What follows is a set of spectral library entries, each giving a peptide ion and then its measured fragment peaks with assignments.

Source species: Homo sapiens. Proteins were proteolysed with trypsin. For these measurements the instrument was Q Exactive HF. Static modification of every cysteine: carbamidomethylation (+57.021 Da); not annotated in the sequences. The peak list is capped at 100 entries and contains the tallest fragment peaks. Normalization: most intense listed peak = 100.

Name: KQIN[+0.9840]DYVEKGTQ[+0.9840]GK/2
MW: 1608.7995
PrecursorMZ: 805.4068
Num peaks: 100
101.0713 8 Imm-Q
101.1076 7 a(1)
102.0548 4 Imm-E
110.0715 7
120.0804 5
129.0653 5
129.1022 100 y(1)-18
130.0863 12 y(1)-17
136.0755 11 Imm-Y
147.1126 23 y(1)
173.0915 6
175.1188 31
186.1227 5 y(2)-18
197.1269 6
201.1224 5
204.1338 20 y(2)
205.0959 4
212.1019 5
214.1544 6 int QI-28
215.1377 5
218.1492 5
222.1239 8
226.1181 8
230.1132 4
239.1500 19 b(2)-18
240.1333 24 b(2)-17
242.1484 5 int QI
244.1280 7
244.1639 5
257.1597 10 b(2)
258.1435 5 int EK
260.1968 7
261.1544 8
262.1527 6
275.2065 5
276.1645 5
288.2016 6
301.1487 5
315.1664 8 y(3)-18
333.1753 5 y(3)
352.2316 4 b(3)-18
353.2182 4 b(3)-17
370.2456 9 b(3)
372.1801 4
413.1788 5
416.2098 4 y(4)-18
473.2333 4 y(5)-18
485.2697 9 b(4)
490.2766 12
491.2426 22 y(5)
509.2411 6
510.2260 5
528.2034 15
546.2298 5
561.2834 4
562.2993 5
563.3057 6
597.2933 5
600.3004 9 b(5)
619.3439 18 y(6)
620.3257 4
676.3387 5
677.3185 4 y(12)(2+)
696.8266 16
715.3892 8
730.3590 5 y(7)-18
732.3583 10 b(13)(2+)
732.8506 15 y(13)-17(2+)
734.3163 8
741.3363 20
741.8632 7
742.4102 64
743.3679 6
748.3842 17 y(7)
749.3715 4
761.3738 7
763.3553 6 b(6)
772.8695 5
773.3718 9
774.3861 6
774.8580 5
787.4075 24
788.3914 23
789.3740 6
796.3990 18 parent-18(2+)
796.8958 23 parent-17(2+)
797.8848 6
847.4556 11 y(8)
862.4295 6 b(7)
991.4746 7 b(8)
1010.5145 13 y(9)
1125.5367 11 y(10)
1240.5668 20 y(11)
1335.6014 4
1336.6221 4 y(12)-17
1353.6537 22 y(12)
1355.6313 5
1464.6929 7 y(13)-17
1465.6537 4
1481.6965 6 y(13)
Reliability: confident, 99%